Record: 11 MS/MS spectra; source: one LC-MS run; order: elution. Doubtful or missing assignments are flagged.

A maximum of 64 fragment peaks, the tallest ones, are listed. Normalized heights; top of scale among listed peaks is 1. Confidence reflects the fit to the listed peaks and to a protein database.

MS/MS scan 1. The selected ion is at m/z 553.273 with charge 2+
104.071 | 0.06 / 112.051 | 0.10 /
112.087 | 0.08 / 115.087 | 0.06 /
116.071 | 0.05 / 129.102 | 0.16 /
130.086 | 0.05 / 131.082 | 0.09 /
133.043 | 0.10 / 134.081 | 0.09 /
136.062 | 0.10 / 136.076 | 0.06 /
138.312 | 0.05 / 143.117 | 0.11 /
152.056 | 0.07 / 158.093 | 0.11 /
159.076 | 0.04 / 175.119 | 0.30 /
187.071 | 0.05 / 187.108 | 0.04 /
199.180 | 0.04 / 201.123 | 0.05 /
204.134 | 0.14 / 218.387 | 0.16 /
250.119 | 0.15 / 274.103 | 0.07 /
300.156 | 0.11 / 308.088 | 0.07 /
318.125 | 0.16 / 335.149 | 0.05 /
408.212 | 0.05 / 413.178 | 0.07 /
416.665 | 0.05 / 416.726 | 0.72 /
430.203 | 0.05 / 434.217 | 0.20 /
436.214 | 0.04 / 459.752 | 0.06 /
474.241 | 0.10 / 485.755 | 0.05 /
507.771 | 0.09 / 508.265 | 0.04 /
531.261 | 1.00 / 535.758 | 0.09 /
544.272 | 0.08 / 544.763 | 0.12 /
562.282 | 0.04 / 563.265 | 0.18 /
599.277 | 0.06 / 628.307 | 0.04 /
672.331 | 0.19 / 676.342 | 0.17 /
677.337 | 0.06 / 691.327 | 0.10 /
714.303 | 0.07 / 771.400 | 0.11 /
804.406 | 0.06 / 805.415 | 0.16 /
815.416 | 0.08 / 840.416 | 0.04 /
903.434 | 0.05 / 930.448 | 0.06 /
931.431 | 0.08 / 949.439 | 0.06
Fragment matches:
175.119  y1 +R
335.149  y2 +C[Carbamidomethyl]
434.217  y3 +V
563.265  y4 +E
676.342  y5 +L
416.726  y6 2+ +R
474.241  y7 2+ +D
159.076  b1 +[Carbamidomethyl]-T
274.103  b2 +D
430.203  b3 +R
672.331  b5 +LE
771.400  b6 +V
931.431  b7 +C[Carbamidomethyl]
158.093  y1-NH3
318.125  y2-NH3
815.416  y6-NH3
408.212  y6-NH3 2+
930.448  y7-NH3
413.178  b3-NH3
131.082  a1
903.434  a7
544.272  precursor-H2O 2+
544.763  precursor-NH3 2+
112.087  immonium R-NH3
133.043  immonium C(cam)
Call: [Carbamidomethyl]-TDRLEVC[Carbamidomethyl]R
Match probability: 0.85
Other contenders: none found
PTMs: carbamidomethylation on the N-terminus and carbamidomethylation on C7
Monoisotopic mass: 1104.5346 Da
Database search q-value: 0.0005
Measured neutral mass: 1104.531 Da

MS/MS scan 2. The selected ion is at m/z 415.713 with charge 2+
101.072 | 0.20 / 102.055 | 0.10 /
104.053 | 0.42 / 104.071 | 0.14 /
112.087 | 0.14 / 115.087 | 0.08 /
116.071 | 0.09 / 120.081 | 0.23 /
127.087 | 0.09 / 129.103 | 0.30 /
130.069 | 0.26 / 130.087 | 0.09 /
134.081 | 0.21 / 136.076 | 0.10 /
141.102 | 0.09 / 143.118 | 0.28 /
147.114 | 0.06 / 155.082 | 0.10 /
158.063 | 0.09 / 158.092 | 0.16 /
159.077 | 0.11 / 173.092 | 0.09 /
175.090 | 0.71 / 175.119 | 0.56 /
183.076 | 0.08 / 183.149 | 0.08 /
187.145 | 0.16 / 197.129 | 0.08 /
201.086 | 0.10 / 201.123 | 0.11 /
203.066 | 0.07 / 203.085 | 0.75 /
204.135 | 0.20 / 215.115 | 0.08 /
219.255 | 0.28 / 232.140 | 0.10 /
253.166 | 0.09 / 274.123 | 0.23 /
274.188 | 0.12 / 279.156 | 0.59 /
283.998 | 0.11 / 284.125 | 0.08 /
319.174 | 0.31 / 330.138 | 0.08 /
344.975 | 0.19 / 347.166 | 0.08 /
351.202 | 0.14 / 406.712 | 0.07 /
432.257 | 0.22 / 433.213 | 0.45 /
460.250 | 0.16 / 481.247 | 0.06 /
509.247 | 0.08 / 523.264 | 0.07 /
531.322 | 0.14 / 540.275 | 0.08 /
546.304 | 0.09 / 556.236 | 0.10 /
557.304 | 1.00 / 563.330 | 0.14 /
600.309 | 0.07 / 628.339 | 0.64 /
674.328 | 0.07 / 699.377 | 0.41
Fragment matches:
175.119  y1 +R
347.166  y2 +D[Carbamidomethyl]
460.250  y3 +I
557.304  y4 +P
279.156  y4 2+
628.339  y5 +A
699.377  y6 +A
203.085  b2 +MA
274.123  b3 +A
158.092  y1-NH3
330.138  y2-NH3
540.275  y4-NH3
175.090  a2
406.712  precursor-H2O 2+
104.053  immonium M
112.087  immonium R-NH3
Call: MAAPID[Carbamidomethyl]R
Match probability: 0.75
Other contenders: none found
Measured neutral mass: 829.411 Da

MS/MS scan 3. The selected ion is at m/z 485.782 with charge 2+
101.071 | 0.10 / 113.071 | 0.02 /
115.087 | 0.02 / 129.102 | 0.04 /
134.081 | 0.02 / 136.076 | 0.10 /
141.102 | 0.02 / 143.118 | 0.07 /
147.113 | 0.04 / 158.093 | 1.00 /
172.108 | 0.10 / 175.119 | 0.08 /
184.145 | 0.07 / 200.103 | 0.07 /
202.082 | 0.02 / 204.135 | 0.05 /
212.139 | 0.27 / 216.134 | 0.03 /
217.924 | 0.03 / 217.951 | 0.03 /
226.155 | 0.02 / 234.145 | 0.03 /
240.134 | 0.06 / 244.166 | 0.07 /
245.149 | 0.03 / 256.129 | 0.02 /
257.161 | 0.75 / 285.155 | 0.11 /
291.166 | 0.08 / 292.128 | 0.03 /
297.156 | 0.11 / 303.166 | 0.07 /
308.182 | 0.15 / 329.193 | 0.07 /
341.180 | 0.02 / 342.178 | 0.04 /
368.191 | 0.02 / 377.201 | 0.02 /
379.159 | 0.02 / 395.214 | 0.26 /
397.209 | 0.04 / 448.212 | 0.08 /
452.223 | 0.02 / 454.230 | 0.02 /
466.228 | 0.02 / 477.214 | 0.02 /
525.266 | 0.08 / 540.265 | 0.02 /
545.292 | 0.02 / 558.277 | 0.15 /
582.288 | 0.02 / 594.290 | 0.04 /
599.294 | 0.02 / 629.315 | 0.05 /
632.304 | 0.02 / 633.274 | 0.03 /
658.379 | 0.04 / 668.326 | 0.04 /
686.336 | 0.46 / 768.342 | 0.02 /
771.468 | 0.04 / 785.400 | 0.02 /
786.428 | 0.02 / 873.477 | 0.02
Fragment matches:
147.113  y1 +K
244.166  y2 +P
545.292  y5 +ETA
658.379  y6 +L
771.468  y7 +I
200.103  b2 +[Carbamidomethyl]-AA
129.102  y1-H2O
226.155  y2-H2O
101.071  a1
172.108  a2
Call: [Carbamidomethyl]-AAILETAPK
Match probability: 0.40
Other contenders: none found
Measured neutral mass: 969.549 Da

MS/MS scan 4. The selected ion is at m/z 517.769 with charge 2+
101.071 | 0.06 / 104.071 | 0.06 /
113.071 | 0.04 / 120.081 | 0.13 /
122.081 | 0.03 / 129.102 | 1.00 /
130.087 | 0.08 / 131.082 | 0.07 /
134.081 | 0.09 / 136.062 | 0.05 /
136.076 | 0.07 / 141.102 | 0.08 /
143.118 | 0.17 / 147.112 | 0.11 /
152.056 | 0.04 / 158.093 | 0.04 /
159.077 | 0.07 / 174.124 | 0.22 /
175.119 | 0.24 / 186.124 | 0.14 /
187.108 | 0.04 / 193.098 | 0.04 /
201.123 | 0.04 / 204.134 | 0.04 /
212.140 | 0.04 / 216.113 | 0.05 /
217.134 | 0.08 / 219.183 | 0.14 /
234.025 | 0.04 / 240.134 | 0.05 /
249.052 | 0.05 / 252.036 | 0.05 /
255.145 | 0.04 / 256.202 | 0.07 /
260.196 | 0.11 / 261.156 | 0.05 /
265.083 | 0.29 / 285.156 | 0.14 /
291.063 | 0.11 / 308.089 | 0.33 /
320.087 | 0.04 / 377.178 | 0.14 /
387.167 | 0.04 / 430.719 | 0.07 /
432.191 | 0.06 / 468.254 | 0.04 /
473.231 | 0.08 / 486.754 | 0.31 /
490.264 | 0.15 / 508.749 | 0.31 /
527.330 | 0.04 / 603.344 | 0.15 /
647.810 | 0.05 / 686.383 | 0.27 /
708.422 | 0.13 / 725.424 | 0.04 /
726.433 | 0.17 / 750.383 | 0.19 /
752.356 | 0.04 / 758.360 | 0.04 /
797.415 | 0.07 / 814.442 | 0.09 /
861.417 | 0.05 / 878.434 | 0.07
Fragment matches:
175.119  y1 +R
377.178  y3 +SD
490.264  y4 +L
603.344  y5 +L
750.383  y6 +M[Oxidation]
878.434  y7 +Q
285.156  b2 +[Carbamidomethyl]-VQ
432.191  b3 +M[Oxidation]
158.093  y1-NH3
473.231  y4-NH3
686.383  y6-CH4SO
814.442  y7-CH4SO
861.417  y7-NH3
430.719  y7-H2O 2+
129.102  a1
101.071  immonium Q
Call: [Carbamidomethyl]-VQM[Oxidation]LLSDR
Match probability: 0.90
Other contenders: none found
PTMs: carbamidomethylation on the N-terminus and oxidation on M3
Monoisotopic mass: 1033.5226 Da
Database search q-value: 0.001
Measured neutral mass: 1033.523 Da

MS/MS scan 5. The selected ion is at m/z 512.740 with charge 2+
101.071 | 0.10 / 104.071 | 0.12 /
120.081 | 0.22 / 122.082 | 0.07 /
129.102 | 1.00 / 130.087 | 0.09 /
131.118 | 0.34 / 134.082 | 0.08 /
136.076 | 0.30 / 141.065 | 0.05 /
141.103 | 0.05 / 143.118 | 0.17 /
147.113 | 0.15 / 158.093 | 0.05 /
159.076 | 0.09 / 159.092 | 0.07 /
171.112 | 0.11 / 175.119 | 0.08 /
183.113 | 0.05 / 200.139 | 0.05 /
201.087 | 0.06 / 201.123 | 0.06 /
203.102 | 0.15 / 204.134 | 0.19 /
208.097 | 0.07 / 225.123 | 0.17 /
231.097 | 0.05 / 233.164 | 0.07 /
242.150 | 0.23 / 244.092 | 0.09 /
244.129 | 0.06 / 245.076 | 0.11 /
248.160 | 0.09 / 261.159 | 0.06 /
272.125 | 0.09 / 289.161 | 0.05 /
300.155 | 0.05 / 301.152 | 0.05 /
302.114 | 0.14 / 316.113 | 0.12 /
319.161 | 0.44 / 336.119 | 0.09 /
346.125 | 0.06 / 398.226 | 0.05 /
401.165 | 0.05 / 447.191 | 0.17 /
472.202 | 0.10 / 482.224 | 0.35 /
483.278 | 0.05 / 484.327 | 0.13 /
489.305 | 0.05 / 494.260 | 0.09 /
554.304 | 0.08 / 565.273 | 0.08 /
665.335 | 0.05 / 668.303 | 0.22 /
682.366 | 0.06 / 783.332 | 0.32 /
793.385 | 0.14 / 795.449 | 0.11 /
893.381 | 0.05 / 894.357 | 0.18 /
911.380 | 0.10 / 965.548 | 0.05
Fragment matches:
147.113  y1 +K
319.161  y2 +D[Carbamidomethyl]
482.224  y3 +Y
668.303  y4 +W
783.332  y5 +D
242.150  b2 +IQ
129.102  y1-H2O
130.087  y1-NH3
301.152  y2-H2O
893.381  y6-H2O
894.357  y6-NH3
447.191  y6-H2O 2+
225.123  b2-NH3
101.071  immonium Q
136.076  immonium Y
159.092  immonium W
Call: IQDWYD[Carbamidomethyl]K
Match probability: 0.75
Other contenders: none found
Measured neutral mass: 1023.465 Da

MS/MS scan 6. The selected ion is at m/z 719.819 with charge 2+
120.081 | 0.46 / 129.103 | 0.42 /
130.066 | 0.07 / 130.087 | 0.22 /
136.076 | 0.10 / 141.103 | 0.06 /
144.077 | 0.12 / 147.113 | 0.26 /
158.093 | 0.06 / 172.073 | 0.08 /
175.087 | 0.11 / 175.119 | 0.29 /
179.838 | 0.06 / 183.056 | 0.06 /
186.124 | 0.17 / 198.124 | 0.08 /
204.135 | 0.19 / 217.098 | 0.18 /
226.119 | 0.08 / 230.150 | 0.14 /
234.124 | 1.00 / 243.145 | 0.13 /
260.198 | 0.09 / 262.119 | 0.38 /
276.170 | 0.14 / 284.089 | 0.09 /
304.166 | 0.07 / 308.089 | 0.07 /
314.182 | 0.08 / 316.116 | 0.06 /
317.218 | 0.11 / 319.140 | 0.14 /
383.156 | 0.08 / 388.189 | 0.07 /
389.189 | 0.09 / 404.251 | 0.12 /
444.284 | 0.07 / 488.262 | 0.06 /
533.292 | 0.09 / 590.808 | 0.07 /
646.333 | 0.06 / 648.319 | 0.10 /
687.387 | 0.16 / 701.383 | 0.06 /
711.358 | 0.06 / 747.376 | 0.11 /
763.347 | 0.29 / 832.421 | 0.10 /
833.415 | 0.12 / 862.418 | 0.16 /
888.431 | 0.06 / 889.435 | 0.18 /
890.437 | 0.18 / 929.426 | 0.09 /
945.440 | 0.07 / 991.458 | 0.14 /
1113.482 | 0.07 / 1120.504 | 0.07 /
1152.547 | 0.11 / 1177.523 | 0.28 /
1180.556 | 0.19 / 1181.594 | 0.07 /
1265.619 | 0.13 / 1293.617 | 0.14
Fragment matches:
147.113  y1 +K
260.198  y2 +L
533.292  y4 +E[Carbamidomethyl]S
648.319  y5 +D
763.347  y6 +D
862.418  y7 +V
991.458  y8 +E
1120.504  y9 +E
1177.523  y10 +G
262.119  b2 +NF
319.140  b3 +G
129.103  y1-H2O
130.087  y1-NH3
234.124  a2
316.116  int(GEE)
120.081  immonium F
Call: NFGEEVDDE[Carbamidomethyl]SLK
Match probability: 0.40
Other contenders: none found
Measured neutral mass: 1437.623 Da

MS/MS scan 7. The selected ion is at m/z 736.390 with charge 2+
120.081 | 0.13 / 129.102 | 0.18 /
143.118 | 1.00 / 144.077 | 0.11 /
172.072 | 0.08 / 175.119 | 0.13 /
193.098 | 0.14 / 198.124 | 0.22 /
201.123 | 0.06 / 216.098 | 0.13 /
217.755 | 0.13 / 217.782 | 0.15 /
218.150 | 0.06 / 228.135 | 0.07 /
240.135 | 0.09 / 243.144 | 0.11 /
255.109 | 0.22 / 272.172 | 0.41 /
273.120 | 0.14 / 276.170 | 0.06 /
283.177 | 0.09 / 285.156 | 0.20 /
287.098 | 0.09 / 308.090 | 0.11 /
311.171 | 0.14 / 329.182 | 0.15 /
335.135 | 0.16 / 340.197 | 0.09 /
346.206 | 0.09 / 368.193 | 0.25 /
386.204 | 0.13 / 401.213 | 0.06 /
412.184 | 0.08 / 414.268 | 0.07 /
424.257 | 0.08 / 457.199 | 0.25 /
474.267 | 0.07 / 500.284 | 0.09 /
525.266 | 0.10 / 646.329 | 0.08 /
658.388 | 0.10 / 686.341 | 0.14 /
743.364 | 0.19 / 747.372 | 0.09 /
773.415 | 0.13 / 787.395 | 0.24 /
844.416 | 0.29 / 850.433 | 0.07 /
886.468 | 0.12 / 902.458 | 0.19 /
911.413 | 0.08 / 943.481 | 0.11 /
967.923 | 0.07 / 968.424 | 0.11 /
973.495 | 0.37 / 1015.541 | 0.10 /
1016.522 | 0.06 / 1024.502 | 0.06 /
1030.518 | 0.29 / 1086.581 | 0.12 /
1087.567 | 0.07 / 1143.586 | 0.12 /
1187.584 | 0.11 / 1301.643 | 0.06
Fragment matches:
175.119  y1 +R
272.172  y2 +P
401.213  y3 +E
500.284  y4 +V
686.341  y6 +GE
787.395  y7 +T
886.468  y8 +V
973.495  y9 +S
1086.581  y10 +L
172.072  b2 +[Carbamidomethyl]-GG
273.120  b3 +T
386.204  b4 +L
255.109  b3-H2O
368.193  b4-H2O
144.077  a2
Call: [Carbamidomethyl]-GGTLLSVTGEVEPR
Match probability: 0.75
Other contenders: none found
Measured neutral mass: 1470.765 Da

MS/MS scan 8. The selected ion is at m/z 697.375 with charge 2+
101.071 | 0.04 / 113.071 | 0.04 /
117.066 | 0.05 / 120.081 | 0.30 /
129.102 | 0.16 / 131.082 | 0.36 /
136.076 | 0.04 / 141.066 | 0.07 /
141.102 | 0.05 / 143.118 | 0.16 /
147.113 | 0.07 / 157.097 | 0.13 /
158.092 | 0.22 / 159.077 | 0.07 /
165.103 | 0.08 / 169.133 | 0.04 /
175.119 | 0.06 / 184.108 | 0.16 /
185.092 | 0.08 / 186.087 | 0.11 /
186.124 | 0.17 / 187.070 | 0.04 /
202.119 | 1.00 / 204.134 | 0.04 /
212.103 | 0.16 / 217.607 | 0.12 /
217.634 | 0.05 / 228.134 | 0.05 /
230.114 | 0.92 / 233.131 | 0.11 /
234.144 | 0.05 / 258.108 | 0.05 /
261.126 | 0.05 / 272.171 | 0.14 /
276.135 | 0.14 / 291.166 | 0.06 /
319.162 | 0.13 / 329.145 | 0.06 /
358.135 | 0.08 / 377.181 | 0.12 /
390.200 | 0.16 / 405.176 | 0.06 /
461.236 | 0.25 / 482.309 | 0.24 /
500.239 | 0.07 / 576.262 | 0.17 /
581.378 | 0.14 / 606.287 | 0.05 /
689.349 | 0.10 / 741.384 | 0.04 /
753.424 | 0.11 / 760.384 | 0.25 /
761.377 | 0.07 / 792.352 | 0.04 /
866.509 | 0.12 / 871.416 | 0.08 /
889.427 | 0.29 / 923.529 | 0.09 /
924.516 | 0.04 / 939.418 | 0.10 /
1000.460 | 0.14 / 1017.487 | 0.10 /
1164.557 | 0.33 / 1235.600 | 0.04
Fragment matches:
175.119  y1 +R
272.171  y2 +P
482.309  y4 +PI
581.378  y5 +V
753.424  y6 +D[Carbamidomethyl]
866.509  y7 +I
923.529  y8 +G
228.134  b3 +IGG
158.092  y1-NH3
143.118  a2
Call: IGGNEGID[Carbamidomethyl]VPIPR
Match probability: 0.90
Other contenders: none found
PTMs: carbamidomethylation on D8
Monoisotopic mass: 1392.7361 Da
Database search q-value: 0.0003
Measured neutral mass: 1392.735 Da

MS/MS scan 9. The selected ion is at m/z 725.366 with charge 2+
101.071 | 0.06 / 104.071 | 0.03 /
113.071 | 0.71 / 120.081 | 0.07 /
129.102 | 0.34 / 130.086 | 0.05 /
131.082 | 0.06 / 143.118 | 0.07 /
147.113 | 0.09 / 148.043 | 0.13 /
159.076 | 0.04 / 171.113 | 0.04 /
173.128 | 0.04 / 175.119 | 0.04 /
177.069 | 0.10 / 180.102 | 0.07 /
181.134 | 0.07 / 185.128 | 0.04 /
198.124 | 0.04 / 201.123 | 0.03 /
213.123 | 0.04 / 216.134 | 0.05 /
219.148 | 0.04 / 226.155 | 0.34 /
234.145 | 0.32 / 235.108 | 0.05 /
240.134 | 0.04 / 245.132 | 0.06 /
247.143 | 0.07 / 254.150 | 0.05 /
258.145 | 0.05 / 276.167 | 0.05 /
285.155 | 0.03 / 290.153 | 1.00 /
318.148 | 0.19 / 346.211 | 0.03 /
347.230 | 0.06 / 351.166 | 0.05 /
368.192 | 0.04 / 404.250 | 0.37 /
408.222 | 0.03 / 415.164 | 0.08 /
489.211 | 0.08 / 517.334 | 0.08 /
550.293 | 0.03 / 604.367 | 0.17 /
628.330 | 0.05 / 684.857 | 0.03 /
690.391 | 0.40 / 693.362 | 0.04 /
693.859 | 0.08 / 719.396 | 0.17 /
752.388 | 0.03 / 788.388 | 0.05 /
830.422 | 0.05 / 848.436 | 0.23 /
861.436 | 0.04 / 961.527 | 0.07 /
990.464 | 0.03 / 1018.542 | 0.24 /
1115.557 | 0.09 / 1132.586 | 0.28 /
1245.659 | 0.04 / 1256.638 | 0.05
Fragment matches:
147.113  y1 +K
234.145  y2 +S
347.230  y3 +L
404.250  y4 +G
517.334  y5 +I
604.367  y6 +S
719.396  y7 +D
848.436  y8 +E
961.527  y9 +L
1018.542  y10 +G
1132.586  y11 +N
1245.659  y12 +L
318.148  b2 +[Carbamidomethyl]-M[Oxidation]L
489.211  b4 +NG
129.102  y1-H2O
130.086  y1-NH3
216.134  y2-H2O
830.422  y8-H2O
1115.557  y11-NH3
254.150  b2-CH4SO
368.192  b3-CH4SO
415.164  b3-NH3
177.069  a1
290.153  a2
693.362  precursor-CH4SO 2+
143.118  int(GL-CO)
171.113  int(GL)
173.128  int(SI-CO)
201.123  int(SI)
240.134  int(SIG-H2O)
258.145  int(SIG)
285.155  int(LNG)
Call: [Carbamidomethyl]-M[Oxidation]LNGLEDSIGLSK
Match probability: 0.80
Other contenders: none found
Measured neutral mass: 1448.717 Da

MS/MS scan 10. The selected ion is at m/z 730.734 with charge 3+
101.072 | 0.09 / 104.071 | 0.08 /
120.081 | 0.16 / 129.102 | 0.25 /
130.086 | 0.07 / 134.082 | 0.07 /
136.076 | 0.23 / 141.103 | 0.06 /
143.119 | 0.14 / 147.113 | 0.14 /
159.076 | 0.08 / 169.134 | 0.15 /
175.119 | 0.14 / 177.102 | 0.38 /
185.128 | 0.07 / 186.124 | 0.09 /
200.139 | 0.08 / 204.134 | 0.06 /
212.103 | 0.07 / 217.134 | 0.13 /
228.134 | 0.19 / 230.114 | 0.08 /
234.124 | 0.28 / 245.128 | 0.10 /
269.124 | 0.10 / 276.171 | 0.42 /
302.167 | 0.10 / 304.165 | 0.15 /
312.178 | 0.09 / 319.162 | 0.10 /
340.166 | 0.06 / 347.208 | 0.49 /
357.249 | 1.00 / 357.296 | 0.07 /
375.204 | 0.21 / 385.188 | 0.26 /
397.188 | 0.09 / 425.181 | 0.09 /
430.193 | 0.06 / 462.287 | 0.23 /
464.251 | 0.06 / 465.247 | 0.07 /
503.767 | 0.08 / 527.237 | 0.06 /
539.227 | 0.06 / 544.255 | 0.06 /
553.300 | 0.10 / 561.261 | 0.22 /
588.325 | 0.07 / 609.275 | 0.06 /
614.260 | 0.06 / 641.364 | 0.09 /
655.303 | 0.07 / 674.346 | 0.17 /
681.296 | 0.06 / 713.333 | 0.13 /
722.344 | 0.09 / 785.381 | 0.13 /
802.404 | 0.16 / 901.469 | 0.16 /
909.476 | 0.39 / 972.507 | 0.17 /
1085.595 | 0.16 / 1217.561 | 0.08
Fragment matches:
147.113  y1 +K
319.162  y2 +D[Carbamidomethyl]
561.261  y4 +NQ
674.346  y5 +I
802.404  y6 +Q
901.469  y7 +V
972.507  y8 +A
1085.595  y9 +L
228.134  b3 +LGG
641.364  b7
909.476  b10 +PGN
129.102  y1-H2O
130.086  y1-NH3
430.193  y3-NH3
785.381  y6-NH3
553.300  b6-NH3
143.119  a2
200.139  a3
269.124  int(PGN)
465.247  int(PGNPV)
101.072  immonium Q
Call: LGGLTQAPGNPVLAVQINQD[Carbamidomethyl]K
Match probability: 0.75
Other contenders: none found
Measured neutral mass: 2189.180 Da

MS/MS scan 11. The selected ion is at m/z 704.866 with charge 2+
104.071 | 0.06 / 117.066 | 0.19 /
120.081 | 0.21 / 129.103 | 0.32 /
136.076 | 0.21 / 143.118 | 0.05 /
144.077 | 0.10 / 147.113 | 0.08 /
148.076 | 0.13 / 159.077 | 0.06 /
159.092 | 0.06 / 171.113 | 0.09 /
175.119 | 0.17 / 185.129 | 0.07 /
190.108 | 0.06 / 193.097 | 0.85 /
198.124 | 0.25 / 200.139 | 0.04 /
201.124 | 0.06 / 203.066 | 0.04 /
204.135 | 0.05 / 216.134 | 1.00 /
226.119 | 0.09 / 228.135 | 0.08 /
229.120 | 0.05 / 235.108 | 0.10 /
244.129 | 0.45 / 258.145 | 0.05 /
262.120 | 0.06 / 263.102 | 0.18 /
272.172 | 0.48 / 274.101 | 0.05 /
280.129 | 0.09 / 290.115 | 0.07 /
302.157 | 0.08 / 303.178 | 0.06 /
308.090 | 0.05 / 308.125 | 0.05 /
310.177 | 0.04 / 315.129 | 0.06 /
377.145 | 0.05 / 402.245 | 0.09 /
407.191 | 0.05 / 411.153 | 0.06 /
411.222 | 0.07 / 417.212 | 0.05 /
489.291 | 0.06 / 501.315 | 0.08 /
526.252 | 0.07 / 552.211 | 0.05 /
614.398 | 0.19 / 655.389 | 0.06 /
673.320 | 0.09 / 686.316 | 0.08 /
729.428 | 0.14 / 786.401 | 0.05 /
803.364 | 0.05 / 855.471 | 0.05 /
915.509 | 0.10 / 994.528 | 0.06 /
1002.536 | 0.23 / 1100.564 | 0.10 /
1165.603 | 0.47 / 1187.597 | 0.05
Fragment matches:
175.119  y1 +R
303.178  y2 +Q
402.245  y3 +V
501.315  y4 +V
614.398  y5 +I
729.428  y6 +D
915.509  y7 +W
1002.536  y8 +S
1165.603  y9 +Y
244.129  b2 +[Carbamidomethyl]-SV
407.191  b3 +Y
226.119  b2-H2O
117.066  a1
216.134  a2
200.139  int(VQ-CO)
201.124  int(DI-CO)
228.135  int(VQ)
229.120  int(DI)
552.211  int(YSWD)
136.076  immonium Y
159.092  immonium W
Call: [Carbamidomethyl]-SVYSWDIVVQR
Match probability: 0.60
Other contenders: none found
Measured neutral mass: 1407.717 Da

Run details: The biological source of the sample is Homo sapiens. Experimental condition: material: CD4+ T helper cells (TH0 culture); treatment: UV crosslinking; extract: oligo-dT RNA interactome capture eluate, RNase treated. The digesting enzyme was trypsin. Fragment spectra were generated by HCD and measured on Q Exactive HF.